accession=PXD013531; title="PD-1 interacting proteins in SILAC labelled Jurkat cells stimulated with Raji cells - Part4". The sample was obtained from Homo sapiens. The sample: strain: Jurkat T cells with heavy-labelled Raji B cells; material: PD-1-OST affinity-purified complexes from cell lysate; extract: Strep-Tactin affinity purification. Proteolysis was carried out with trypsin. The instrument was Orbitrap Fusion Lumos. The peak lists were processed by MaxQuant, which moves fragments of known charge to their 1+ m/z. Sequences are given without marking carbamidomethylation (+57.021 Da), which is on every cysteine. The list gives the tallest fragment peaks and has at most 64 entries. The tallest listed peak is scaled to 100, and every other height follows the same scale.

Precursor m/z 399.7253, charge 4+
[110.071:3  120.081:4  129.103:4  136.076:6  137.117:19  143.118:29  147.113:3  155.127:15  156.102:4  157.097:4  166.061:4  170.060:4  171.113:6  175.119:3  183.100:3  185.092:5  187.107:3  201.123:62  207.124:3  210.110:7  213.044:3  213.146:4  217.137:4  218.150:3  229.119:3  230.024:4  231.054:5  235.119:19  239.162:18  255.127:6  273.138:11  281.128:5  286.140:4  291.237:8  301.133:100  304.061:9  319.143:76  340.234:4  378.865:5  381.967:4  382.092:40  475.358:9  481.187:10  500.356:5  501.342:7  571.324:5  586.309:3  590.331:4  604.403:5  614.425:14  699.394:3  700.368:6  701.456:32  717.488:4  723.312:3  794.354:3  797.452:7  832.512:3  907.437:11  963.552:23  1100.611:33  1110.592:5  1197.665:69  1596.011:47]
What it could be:
1. AVDIPHMDIEALK(+8.01)K(+8.01) - near certain
PTMs: a heavy SILAC label on K13 and a heavy SILAC label on K14; Elemental formula: C58[13C]12H118N14[15N]4O21S; Theoretical neutral mass: 1594.8724 Da; Mass error: -0.2 ppm; Cleavages seen: 12 of 13; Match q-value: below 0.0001; Protein match: Large ribosomal subunit protein uL1 (RPL10A, P62906); Location: 79-92; Protein's organism: Homo sapiens; Precursor neutral mass: 1594.872 Da
Peak assignments: imm. H = 110.071; y1-H2O = 137.117; a2 = 143.118; y1 = 155.127; b2 = 171.113; b3 = 286.140; y2 = 291.237; y13^4 = 381.967; y4 = 475.358; PHMD internal = 481.187; y10-H2O^2 = 590.331; y5 = 604.403; y6 = 717.488; PHMDIE internal = 723.312; y7 = 832.512; y8 = 963.552; y9 = 1100.611; y10 = 1197.665